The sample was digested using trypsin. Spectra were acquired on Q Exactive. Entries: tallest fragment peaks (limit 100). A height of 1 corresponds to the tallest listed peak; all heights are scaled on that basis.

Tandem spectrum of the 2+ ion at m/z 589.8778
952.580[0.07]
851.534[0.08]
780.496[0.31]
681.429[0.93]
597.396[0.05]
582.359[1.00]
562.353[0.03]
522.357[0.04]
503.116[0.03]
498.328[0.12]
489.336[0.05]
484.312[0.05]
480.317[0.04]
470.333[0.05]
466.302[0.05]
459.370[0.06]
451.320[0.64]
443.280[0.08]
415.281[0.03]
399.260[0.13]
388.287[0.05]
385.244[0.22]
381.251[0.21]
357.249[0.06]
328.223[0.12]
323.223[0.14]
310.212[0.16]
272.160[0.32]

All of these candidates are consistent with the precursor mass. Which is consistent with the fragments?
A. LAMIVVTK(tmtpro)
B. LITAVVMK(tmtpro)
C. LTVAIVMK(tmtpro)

Choice B, LITAVVMK(tmtpro). Matched b and y ions per candidate: 1 for A, 10 for B and 6 for C.

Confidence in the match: confident, 99%
Interpreted peaks: 272.160 int TAV, 310.212 b3-H2O, 328.223 b3, 381.251 b4-H2O, 385.244 int ITAV, 399.260 b4, 451.320 y1, 470.333 a5, 480.317 b5-H2O, 498.328 b5, 582.359 y2, 597.396 b6, 681.429 y3, 780.496 y4, 851.534 y5, 952.580 y6